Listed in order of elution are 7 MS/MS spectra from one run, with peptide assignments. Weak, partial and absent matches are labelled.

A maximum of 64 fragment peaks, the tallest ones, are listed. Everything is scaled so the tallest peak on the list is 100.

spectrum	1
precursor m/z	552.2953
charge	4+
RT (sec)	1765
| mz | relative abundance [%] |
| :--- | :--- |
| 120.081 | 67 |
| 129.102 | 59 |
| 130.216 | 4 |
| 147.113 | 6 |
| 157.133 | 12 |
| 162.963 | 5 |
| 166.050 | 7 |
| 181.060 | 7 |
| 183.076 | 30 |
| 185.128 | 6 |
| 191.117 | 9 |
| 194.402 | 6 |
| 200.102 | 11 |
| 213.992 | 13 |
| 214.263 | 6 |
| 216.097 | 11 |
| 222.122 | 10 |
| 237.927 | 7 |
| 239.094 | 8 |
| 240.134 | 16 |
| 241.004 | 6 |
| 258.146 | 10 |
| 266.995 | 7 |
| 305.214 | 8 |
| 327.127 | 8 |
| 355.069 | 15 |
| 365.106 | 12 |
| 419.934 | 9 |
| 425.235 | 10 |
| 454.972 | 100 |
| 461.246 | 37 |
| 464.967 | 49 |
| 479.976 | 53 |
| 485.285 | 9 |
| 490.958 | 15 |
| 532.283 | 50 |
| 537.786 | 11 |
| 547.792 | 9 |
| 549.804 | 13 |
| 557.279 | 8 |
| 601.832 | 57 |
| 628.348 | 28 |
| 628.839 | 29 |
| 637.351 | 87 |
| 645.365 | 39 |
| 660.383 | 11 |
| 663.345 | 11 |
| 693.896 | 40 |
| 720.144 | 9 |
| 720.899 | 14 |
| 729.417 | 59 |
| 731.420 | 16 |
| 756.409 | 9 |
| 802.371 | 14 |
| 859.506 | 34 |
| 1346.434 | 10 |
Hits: {"EKQDTFALASQQKAARAQSK": "90%"}
PTMs: none; Mass error: +0.9 ppm; Matched intensity: 52%; Measured neutral mass: 2205.152 Da
Fragment ions: 120.08 = Imm-F, 129.10 = y1-H2O, 147.11 = y1, 157.13 = int AL-CO, 185.13 = int AL, 200.10 = int AQ, 216.10 = int SQ, 240.13 = b2-H2O, 258.15 = b2, 425.24 = y12 3+, 485.29 = y9-H2O 2+, 547.79 = parent-H2O 4+, 549.80 = y10-NH3 2+, 601.83 = y11 2+, 628.35 = y12-H2O 2+, 628.84 = y12-NH3 2+, 637.35 = y12 2+, 660.38 = y6, 693.90 = y13 2+, 720.90 = y14-NH3 2+, 729.42 = y14 2+, 731.42 = y7, 802.37 = b7-H2O, 859.51 = y8

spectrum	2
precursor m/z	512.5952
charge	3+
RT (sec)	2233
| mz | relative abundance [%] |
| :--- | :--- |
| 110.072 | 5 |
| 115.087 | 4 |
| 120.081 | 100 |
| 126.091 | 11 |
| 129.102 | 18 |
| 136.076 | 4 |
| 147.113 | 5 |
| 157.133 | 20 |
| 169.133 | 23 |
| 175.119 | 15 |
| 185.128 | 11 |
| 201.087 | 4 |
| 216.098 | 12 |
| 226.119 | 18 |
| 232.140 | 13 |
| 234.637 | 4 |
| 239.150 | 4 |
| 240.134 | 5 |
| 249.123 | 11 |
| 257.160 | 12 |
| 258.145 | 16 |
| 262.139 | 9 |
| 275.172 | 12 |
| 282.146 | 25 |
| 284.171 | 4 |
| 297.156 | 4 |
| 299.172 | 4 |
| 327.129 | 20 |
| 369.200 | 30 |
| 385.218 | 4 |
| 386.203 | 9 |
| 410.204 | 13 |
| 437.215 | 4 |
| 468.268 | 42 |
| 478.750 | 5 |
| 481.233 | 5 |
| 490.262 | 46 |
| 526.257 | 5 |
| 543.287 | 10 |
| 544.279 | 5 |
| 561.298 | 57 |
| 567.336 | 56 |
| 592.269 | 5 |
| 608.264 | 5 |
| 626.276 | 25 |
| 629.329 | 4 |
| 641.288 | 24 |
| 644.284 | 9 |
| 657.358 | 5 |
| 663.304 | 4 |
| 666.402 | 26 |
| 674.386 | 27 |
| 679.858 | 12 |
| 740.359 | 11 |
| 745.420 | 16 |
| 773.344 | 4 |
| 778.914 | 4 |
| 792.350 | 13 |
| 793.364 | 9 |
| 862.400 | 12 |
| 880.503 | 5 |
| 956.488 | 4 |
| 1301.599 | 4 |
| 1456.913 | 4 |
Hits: {"(+42.01)-EKQDTFALASQQK": "99%"}
PTMs: acetylation on the N-terminus; Mass error: +0.7 ppm; Matched intensity: 53%; Measured neutral mass: 1534.764 Da
Fragment ions: 120.08 = Imm-F, 129.10 = y1-H2O, 147.11 = y1, 157.13 = int AL-CO, 185.13 = int AL, 216.10 = int SQ, 249.12 = int TF, 257.16 = y2-H2O, 258.15 = y2-NH3, 275.17 = y2, 282.15 = b2-H2O, 385.22 = y3-H2O, 386.20 = y3-NH3, 410.20 = b3-H2O, 490.26 = y4, 543.29 = y5-H2O, 544.28 = y5-NH3, 561.30 = y5, 626.28 = b5-H2O, 644.28 = b5, 657.36 = y6-NH3, 674.39 = y6, 745.42 = y7, 773.34 = b6-H2O, 862.40 = b7

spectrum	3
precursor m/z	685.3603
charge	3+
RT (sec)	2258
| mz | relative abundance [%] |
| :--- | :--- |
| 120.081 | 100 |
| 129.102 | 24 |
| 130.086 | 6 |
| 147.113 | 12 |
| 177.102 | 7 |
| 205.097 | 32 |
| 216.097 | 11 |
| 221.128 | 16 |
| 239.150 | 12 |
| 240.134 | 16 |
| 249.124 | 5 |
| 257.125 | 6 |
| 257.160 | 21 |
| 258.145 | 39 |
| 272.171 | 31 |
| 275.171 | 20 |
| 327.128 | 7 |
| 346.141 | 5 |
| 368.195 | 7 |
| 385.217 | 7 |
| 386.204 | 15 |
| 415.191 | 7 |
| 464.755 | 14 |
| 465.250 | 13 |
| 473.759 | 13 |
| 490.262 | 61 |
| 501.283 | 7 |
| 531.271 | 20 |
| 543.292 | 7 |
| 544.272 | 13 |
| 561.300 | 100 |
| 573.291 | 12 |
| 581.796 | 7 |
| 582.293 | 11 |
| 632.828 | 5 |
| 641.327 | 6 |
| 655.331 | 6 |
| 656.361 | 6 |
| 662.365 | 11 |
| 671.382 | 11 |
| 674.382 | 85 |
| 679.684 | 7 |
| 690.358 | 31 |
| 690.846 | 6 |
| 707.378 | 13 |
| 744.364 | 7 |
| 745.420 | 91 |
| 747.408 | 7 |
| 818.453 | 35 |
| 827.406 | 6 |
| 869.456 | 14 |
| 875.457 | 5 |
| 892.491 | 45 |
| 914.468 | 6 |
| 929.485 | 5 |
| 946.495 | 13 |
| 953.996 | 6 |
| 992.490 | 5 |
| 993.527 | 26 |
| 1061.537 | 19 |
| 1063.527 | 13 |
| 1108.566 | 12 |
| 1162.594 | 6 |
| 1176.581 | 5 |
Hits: {"FGISREKQDTFALASQQK": "99%"}
PTMs: none; Mass error: -0.1 ppm; Matched intensity: 81%; Measured neutral mass: 2053.059 Da
Fragment ions: 120.08 = Imm-F, 129.10 = y1-H2O, 130.09 = y1-NH3, 147.11 = y1, 177.10 = a2, 205.10 = b2, 216.10 = int SQ, 221.13 = int TF-CO, 249.12 = int TF, 257.13 = int QQ, 257.16 = y2-H2O, 258.15 = y2-NH3, 275.17 = y2, 385.22 = y3-H2O, 386.20 = y3-NH3, 415.19 = int ASQQ, 464.76 = b8-H2O 2+, 465.25 = b8-NH3 2+, 473.76 = b8 2+, 490.26 = y4, 531.27 = b9 2+, 543.29 = y5-H2O, 544.27 = y5-NH3, 561.30 = y5, 581.80 = b10 2+, 655.33 = b11 2+, 662.37 = a6, 674.38 = y6, 679.68 = parent-NH3 3+, 690.36 = b6, 690.85 = b12 2+, 745.42 = y7, 818.45 = b7, 875.46 = y8-NH3, 892.49 = y8, 929.49 = b8-NH3, 954.00 = y17 2+, 993.53 = y9, 1061.54 = b9, 1108.57 = y10, 1162.59 = b10

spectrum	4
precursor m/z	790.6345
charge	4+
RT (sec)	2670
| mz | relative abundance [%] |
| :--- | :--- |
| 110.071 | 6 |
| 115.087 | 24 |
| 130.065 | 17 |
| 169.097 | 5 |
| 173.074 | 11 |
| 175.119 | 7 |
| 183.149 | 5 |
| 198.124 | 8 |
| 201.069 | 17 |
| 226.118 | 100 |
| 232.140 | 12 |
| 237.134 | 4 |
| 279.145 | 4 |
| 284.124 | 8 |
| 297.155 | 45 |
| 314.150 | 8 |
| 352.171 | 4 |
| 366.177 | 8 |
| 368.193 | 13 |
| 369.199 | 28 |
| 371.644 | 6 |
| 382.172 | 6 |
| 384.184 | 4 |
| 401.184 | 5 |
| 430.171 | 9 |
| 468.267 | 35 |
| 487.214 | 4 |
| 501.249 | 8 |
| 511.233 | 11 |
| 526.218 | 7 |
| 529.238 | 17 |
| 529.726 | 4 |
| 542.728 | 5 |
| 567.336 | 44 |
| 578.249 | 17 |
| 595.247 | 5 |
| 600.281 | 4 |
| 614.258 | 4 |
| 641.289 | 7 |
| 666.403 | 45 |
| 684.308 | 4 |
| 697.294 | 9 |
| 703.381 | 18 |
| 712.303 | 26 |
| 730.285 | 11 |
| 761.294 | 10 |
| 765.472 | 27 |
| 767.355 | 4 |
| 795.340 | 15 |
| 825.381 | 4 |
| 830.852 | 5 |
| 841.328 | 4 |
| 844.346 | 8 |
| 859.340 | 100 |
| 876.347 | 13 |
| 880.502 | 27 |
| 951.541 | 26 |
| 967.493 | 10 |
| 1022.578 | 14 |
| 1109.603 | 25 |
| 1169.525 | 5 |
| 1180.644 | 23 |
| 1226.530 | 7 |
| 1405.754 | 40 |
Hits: {"GPADSGWMPQAAPC(+57.02)LSGAPQASAADVVVVHGR": "90%"}
PTMs: carbamidomethylation on C14; Mass error: +2.0 ppm; Matched intensity: 56%; Measured neutral mass: 3158.509 Da
Fragment ions: 110.07 = Imm-H, 169.10 = int PA, 175.12 = y1, 198.12 = a3, 226.12 = b3, 232.14 = y2, 237.13 = int VH, 284.12 = int PAD, 297.16 = int PQA, 352.17 = y3-NH3, 368.19 = int PQAA, 369.20 = y3, 384.18 = int PQAS, 468.27 = y4, 567.34 = y5, 614.26 = int PADSGW, 666.40 = y6, 703.38 = y14 2+, 765.47 = y7, 880.50 = y8, 951.54 = y9, 1022.58 = y10, 1109.60 = y11, 1180.64 = y12, 1405.75 = y14

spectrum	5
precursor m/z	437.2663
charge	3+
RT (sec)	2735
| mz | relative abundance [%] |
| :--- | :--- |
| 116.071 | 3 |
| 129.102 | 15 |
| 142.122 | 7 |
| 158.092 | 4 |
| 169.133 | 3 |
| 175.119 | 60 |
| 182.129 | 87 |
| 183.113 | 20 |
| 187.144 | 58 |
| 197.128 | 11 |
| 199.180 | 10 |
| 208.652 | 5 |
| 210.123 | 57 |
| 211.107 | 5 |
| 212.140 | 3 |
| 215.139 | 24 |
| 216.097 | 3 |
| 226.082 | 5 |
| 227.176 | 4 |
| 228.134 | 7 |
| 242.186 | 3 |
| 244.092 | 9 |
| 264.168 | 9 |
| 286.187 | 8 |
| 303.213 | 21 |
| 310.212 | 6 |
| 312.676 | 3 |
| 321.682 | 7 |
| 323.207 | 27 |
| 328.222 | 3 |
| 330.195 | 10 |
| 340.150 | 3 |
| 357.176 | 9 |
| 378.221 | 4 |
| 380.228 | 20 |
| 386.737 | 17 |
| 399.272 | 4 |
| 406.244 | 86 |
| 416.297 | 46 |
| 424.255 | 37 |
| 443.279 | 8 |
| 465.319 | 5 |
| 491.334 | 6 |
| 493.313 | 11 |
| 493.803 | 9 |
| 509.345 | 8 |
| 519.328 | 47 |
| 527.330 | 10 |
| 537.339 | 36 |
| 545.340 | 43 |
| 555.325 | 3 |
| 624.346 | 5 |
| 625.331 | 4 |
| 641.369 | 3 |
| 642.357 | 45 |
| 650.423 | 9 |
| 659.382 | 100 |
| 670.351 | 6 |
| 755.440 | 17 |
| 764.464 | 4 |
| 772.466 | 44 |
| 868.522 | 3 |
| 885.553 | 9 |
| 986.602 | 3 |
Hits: {"(-17.03)-QVITLLNELKR": "99%"}
PTMs: cyclisation to pyroglutamate on the N-terminus; Mass error: +0.4 ppm; Matched intensity: 57%; Measured neutral mass: 1308.777 Da
Fragment ions: 158.09 = y1-NH3, 175.12 = y1, 183.11 = a2, 187.14 = int IT-CO, 197.13 = int IT-H2O, 199.18 = int LL-CO, 208.65 = y3 2+, 211.11 = b2, 215.14 = int IT, 216.10 = int NE-CO, 226.08 = int NE-H2O, 227.18 = int LL, 228.13 = int LN, 242.19 = int LK, 244.09 = int NE, 264.17 = y4-H2O 2+, 286.19 = y2-NH3, 303.21 = y2, 310.21 = int ITL-H2O, 321.68 = y5-NH3 2+, 328.22 = int ITL, 330.20 = y5 2+, 357.18 = int LNE, 378.22 = y6-NH3 2+, 386.74 = y6 2+, 399.27 = y3-NH3, 416.30 = y3, 443.28 = y7 2+, 493.80 = y8 2+, 527.33 = y4-H2O, 545.34 = y4, 641.37 = y5-H2O, 642.36 = y5-NH3, 659.38 = y5, 755.44 = y6-NH3, 772.47 = y6, 868.52 = y7-NH3, 885.55 = y7, 986.60 = y8

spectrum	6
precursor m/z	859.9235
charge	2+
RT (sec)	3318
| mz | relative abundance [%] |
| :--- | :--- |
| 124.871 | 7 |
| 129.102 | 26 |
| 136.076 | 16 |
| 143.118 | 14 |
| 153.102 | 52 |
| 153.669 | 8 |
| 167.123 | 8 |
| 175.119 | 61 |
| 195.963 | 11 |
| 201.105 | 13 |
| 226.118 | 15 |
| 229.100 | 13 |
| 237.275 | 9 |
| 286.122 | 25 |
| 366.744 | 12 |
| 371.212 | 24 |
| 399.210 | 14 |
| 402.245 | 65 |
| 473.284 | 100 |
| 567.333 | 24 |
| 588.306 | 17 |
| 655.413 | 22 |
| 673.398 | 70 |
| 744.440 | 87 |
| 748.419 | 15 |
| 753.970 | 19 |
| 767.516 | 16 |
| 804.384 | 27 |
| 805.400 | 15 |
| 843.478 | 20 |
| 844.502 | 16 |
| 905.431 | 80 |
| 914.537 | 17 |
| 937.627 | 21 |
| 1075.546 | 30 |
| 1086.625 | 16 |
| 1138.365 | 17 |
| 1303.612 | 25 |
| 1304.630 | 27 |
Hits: {"(+43.01)-QC(+57.02)SSGLQ(+0.98)AVASIAGGIR": "75%", "(+43.01)-Q(+0.98)C(+57.02)SSGLQAVASIAGGIR": "10%", "(+43.01)-QC(+57.02)SSGLQAVASIAGGIR isolated at M+1": "5%"}
Measured neutral mass: 1717.832 Da
Fragment ions under the best match: 175.12 = y1, 402.25 = y4, 473.28 = y5, 673.40 = y7, 744.44 = y8, 914.54 = y10

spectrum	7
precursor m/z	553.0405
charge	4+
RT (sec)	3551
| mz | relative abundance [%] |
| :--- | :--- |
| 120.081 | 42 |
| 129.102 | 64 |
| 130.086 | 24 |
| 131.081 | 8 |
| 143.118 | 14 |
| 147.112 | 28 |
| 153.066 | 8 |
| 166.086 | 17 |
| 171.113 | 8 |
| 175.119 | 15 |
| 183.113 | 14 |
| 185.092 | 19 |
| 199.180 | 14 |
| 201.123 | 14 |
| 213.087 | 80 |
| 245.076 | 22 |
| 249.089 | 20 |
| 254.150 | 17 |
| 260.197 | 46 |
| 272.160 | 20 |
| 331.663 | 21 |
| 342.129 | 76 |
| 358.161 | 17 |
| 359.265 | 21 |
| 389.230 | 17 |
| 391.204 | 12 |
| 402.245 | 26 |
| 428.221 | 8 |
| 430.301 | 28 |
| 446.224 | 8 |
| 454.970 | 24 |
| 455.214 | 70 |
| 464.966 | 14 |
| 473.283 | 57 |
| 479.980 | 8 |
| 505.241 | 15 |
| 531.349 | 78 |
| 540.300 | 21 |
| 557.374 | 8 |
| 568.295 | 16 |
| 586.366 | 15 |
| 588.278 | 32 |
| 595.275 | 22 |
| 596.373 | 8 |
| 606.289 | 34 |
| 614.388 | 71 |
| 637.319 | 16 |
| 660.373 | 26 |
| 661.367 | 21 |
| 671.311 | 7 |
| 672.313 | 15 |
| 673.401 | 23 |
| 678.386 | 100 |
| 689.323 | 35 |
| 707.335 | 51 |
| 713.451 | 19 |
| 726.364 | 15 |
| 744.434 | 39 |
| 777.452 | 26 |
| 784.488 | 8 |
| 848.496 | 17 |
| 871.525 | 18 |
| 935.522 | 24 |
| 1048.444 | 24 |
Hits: {"GGFKDTTPDELLSAVM(+15.99)TAVLK": "99%"}
PTMs: oxidation on M16; Mass error: -0.9 ppm; Matched intensity: 73%; Measured neutral mass: 2208.133 Da
Fragment ions: 120.08 = Imm-F, 129.10 = y1-H2O, 130.09 = y1-NH3, 143.12 = int AV-CO, 147.11 = y1, 171.11 = int AV, 183.11 = int LS-H2O, 185.09 = int PD-CO, 201.12 = int LS, 213.09 = int PD, 245.08 = int DE, 249.09 = int M(+15.99)T, 254.15 = int LSA-H2O, 260.20 = y2, 272.16 = int LSA, 342.13 = int PDE, 358.16 = int DEL, 359.27 = y3, 389.23 = y7 2+, 430.30 = y4, 446.22 = int KDTT, 455.21 = int PDEL, 505.24 = b5, 531.35 = y5, 568.30 = int PDELL, 588.28 = b6-H2O, 606.29 = b6, 614.39 = y6-CH4SO, 660.37 = y6-H2O, 678.39 = y6, 689.32 = b7-H2O, 707.34 = b7, 713.45 = y7-CH4SO, 777.45 = y7, 784.49 = y8-CH4SO, 848.50 = y8, 871.53 = y9-CH4SO, 935.52 = y9

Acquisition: Taxonomy: Homo sapiens. The protein sample was treated with trypsin for digestion. Fragmentation was done with HCD.